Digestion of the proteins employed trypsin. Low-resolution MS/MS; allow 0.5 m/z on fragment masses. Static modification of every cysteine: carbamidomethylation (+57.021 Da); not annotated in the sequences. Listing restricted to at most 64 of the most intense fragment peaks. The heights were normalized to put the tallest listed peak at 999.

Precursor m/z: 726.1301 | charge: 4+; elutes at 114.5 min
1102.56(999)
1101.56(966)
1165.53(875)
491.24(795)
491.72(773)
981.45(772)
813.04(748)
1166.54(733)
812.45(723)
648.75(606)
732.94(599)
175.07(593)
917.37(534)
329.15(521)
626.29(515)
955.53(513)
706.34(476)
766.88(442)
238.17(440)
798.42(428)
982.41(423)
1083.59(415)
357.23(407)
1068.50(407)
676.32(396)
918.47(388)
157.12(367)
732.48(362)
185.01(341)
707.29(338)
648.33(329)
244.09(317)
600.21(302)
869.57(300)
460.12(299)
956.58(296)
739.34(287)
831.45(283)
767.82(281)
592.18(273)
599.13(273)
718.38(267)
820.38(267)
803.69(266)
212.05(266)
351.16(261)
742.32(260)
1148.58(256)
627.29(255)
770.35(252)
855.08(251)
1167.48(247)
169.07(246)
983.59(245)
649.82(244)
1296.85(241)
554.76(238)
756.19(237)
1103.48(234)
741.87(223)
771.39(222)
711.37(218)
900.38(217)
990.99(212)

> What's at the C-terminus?
Arginine (R).

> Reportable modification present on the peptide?
Yes. To be listed: oxidation on M22.

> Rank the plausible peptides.
LSRPATITDKVIPACLPSPNYM(ox)VADR - 0.99

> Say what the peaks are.
175.07 [y1], 460.12 [y4], 770.35 [y6], 981.45 [y8], 491.24 [y8^2+], 1068.50 [y9], 1165.53 [y10], 357.23 [b3], 626.29 [b6], 739.34 [b7], 955.53 [b9], 1083.59 [b10], 592.18 [b11^2+], 648.33 [b12^2+], 732.48 [b14^2+], 812.45 [b15^2+], 917.37 [b17^2+], 157.12 [y1-H2O], 329.15 [a3], 803.69 [b15-H2O^2+ or y14^2+], 1148.58 [b21^2+ or y10-NH3], 627.29 [b6 isotope], 956.58 [b9 isotope], 982.41 [y8 isotope], 1166.54 [y10 isotope]

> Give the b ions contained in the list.
b3, b6, b7, b9, b10, b11, b12, b14, b15 and b17.

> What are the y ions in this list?
y1, y4, y6, y8, y9 and y10.

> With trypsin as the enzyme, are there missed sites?
1 left uncut: after K10.

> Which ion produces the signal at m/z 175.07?
m/z 175.07 = y1; the last residue (R), charge 1+.